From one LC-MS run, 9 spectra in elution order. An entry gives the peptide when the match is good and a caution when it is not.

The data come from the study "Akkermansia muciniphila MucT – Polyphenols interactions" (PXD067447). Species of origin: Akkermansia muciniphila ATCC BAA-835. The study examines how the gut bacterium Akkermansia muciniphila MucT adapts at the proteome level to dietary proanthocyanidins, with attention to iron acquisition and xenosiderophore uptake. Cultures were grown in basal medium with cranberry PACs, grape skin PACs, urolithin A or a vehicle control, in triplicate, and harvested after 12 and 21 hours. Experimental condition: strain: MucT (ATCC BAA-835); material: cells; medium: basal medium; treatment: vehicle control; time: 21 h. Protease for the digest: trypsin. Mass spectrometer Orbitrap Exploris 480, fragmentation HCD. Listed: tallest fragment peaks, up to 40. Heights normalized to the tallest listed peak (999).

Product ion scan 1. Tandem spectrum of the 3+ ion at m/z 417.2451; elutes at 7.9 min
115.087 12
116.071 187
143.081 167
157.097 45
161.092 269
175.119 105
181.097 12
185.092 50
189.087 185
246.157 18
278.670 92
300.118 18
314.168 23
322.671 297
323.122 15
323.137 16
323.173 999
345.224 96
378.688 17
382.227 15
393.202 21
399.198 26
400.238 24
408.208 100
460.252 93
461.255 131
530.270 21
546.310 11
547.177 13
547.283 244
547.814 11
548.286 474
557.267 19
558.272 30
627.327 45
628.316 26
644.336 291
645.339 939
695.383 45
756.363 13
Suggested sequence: AAIRPANGPARR (30%)
Matched peaks:
115.087 12 a2
116.071 187 n/a
143.081 167 b2
157.097 45 n/a
161.092 269 n/a
175.119 105 y1
181.097 12 n/a
185.092 50 n/a
189.087 185 n/a
246.157 18 b5-H2O 2+
278.670 92 y5 2+
300.118 18 n/a
314.168 23 n/a
322.671 297 n/a
323.122 15 n/a
323.137 16 n/a
323.173 999 n/a
345.224 96 n/a
378.688 17 n/a
382.227 15 n/a
393.202 21 n/a
399.198 26 n/a
400.238 24 n/a
408.208 100 n/a
460.252 93 b10 2+
461.255 131 n/a
530.270 21 n/a
546.310 11 n/a
547.177 13 n/a
547.283 244 n/a
547.814 11 n/a
548.286 474 n/a
557.267 19 n/a
558.272 30 n/a
627.327 45 n/a
628.316 26 n/a
644.336 291 n/a
645.339 939 n/a
695.383 45 n/a
756.363 13 n/a

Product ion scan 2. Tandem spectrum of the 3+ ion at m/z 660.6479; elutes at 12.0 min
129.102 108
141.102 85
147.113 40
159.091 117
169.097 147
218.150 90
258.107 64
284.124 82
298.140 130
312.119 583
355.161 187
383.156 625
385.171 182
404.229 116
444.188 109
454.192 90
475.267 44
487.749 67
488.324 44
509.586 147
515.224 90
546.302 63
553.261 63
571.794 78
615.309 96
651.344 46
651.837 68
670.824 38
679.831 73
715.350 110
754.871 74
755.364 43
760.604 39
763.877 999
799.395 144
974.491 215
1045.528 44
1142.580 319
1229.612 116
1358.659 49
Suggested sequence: no peptide assigned

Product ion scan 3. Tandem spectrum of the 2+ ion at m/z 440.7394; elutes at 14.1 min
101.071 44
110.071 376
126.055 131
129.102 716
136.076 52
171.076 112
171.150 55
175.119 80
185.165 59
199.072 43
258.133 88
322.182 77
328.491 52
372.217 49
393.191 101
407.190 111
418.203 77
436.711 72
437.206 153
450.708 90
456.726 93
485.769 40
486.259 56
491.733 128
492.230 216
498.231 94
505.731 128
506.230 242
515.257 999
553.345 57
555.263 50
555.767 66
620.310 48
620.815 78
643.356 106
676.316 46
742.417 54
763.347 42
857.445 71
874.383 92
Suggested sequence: not identified
Some peaks fit a peptide that may have been co-isolated: QSGGRGQYGHVVIDVKPNER, charge 5, m/z 440.03; its peaks: 175.119: y1; 418.203: y3; 515.257: y4; 643.356: y5; 742.417: y6; 857.445: y7

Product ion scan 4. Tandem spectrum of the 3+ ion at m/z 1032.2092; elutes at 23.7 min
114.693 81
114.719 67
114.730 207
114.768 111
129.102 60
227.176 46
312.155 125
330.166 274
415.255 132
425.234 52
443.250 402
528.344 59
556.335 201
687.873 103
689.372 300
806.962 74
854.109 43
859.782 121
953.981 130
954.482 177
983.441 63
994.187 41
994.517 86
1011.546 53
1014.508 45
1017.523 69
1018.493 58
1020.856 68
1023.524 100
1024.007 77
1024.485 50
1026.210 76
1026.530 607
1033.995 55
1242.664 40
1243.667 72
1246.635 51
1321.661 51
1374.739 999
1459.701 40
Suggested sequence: no peptide assigned

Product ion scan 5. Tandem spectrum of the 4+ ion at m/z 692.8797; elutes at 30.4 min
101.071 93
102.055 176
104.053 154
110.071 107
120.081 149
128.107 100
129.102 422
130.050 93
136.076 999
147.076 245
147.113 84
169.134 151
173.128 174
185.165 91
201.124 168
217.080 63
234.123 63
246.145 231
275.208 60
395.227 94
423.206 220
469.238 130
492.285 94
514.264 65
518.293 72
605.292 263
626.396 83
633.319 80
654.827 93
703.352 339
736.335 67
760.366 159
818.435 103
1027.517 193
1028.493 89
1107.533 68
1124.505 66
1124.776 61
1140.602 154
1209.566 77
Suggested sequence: no reliable match

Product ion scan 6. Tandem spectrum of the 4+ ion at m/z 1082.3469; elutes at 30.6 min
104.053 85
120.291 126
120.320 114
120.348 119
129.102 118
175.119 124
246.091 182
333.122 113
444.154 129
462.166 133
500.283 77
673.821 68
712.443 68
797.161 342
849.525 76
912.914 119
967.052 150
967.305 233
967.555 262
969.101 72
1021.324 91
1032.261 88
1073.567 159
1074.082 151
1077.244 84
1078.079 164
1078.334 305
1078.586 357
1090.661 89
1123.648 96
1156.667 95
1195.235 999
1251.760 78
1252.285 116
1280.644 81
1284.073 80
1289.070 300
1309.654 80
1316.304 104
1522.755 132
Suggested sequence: no confident match

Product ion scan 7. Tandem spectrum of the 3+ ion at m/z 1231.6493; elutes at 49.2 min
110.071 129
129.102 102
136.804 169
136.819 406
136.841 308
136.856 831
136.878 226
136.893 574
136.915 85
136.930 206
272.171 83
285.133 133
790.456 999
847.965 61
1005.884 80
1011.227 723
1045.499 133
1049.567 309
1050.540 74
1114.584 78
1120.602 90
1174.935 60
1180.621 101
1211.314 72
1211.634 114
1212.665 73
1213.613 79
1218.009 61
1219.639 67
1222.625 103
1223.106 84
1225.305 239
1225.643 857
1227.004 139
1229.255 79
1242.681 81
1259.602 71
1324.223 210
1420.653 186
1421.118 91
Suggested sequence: LGYPDDLRDYGIGAQILHDLGANQLRLLTNNPR with an M+1 precursor (60%)
Matched peaks:
110.071 129 immonium H
129.102 102 n/a
136.804 169 n/a
136.819 406 n/a
136.841 308 n/a
136.856 831 n/a
136.878 226 n/a
136.893 574 n/a
136.915 85 n/a
136.930 206 n/a
272.171 83 y2
285.133 133 n/a
790.456 999 y14 2+
847.965 61 y15 2+
1005.884 80 n/a
1011.227 723 n/a
1045.499 133 b9
1049.567 309 n/a
1050.540 74 n/a
1114.584 78 n/a
1120.602 90 y20-NH3 2+
1174.935 60 n/a
1180.621 101 n/a
1211.314 72 n/a
1211.634 114 n/a
1212.665 73 n/a
1213.613 79 n/a
1218.009 61 n/a
1219.639 67 n/a
1222.625 103 n/a
1223.106 84 n/a
1225.305 239 p-H2O 3+
1225.643 857 p-NH3 3+
1227.004 139 n/a
1229.255 79 n/a
1242.681 81 y23 2+
1259.602 71 n/a
1324.223 210 y24 2+
1420.653 186 n/a
1421.118 91 n/a

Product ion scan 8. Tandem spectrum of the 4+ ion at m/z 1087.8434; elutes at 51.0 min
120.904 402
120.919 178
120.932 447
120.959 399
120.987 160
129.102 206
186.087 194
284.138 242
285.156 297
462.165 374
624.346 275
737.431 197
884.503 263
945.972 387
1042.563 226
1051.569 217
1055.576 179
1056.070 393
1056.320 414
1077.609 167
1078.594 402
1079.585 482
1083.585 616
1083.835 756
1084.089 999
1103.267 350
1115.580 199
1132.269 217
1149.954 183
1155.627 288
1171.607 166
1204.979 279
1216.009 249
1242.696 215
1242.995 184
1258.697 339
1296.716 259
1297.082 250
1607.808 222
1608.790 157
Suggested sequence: no peptide assigned

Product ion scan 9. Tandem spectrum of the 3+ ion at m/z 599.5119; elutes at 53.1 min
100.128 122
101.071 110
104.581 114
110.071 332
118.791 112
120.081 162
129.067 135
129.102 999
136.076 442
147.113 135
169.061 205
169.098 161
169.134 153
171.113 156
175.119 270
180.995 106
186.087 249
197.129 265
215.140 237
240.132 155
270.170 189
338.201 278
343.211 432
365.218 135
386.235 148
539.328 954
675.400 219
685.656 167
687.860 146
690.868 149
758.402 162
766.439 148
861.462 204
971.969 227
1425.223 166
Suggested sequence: not identified